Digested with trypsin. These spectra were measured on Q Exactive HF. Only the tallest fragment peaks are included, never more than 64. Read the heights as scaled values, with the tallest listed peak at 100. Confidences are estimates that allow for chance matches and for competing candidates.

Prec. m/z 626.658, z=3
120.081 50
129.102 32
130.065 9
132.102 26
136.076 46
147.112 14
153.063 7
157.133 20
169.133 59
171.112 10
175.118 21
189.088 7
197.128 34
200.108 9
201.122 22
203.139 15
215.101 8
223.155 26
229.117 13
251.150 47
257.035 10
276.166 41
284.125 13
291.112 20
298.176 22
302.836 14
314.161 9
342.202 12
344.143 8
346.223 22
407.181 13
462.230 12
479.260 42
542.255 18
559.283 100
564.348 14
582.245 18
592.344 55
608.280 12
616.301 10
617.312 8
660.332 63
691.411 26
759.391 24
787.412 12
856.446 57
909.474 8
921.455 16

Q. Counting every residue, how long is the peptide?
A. It contains 17 residues.

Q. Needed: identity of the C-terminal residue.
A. Arginine, symbol R.

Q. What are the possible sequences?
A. HLLDLVDDTPVTPGETR (99%)

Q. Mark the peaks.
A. 169.13 int PV-CO; 175.12 y1; 197.13 int PV; 201.12 int VT; 215.10 int VD; 223.16 a2; 229.12 int LD; 251.15 b2; 276.17 y2; 284.13 int PGE; 298.18 int TPV; 342.20 int LLD; 346.22 b3-H2O; 462.23 y4; 479.26 b4; 542.26 y5-NH3; 559.28 y5; 564.35 a5; 592.34 b5; 660.33 y6; 691.41 b6; 759.39 y7; 856.45 y8

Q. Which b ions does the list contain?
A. b2, b4, b5 and b6.

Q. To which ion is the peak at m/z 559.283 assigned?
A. m/z: 559.283 | Ion: y5 | Description: the last 5 residues (PGETR), charge 1+

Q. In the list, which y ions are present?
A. y1, y2, y4, y5, y6, y7 and y8.

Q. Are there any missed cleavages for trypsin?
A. No missed cleavages.